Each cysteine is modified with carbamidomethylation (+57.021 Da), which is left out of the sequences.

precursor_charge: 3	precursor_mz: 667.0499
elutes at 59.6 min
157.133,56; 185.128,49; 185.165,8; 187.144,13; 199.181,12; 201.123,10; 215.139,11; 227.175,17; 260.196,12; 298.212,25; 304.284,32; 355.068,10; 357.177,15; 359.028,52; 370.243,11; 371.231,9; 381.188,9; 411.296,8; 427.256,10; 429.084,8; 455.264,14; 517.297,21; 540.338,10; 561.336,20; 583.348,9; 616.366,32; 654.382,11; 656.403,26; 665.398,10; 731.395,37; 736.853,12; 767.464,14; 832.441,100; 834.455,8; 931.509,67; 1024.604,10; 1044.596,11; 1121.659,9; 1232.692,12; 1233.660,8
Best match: AILLEAGVSTLVTDVEQLK, probability 0.99
Elemental formula: C89H155N21O30; Theoretical neutral mass: 1998.1249 Da; Precursor mass error: +1.5 ppm; Explained intensity: 69%; Bond coverage: 12 of 18; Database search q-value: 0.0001; Protein: AMP-binding enzyme domain-containing protein (TGGT1_310080, S7USA9); Observed mass: 1998.128 Da; Residues whose order the peaks leave open: A1-I2, A6-V8, S9-T10, E16-Q17, L18-K19
Fragment ions: 260.196 [y(2)]; 517.297 [y(4)]; 616.366 [y(5)]; 731.395 [y(6)]; 832.441 [y(7)]; 931.509 [y(8)]; 1044.596 [y(9)]; 1232.692 [y(11)]; 185.128 [b(2)]; 298.212 [b(3)]; 411.296 [b(4)]; 540.338 [b(5)]; 767.464 [b(8)]; 370.243 [y(3)-H2O]; 371.231 [y(3)-NH3]; 157.133 [a(2)]; 187.144 [internal TL-CO]; 199.181 [internal IL-CO]; 201.123 [internal VT]; 215.139 [internal TL]; 227.175 [internal IL]; 357.177 [internal VEQ]; 427.256 [internal LLEA]

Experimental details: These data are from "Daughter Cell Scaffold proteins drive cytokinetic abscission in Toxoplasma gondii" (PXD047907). Species: Toxoplasma gondii GT1. The sample: material: tachyzoites. Peptides were generated by digestion with trypsin. Measurements were performed with Q Exactive as the instrument.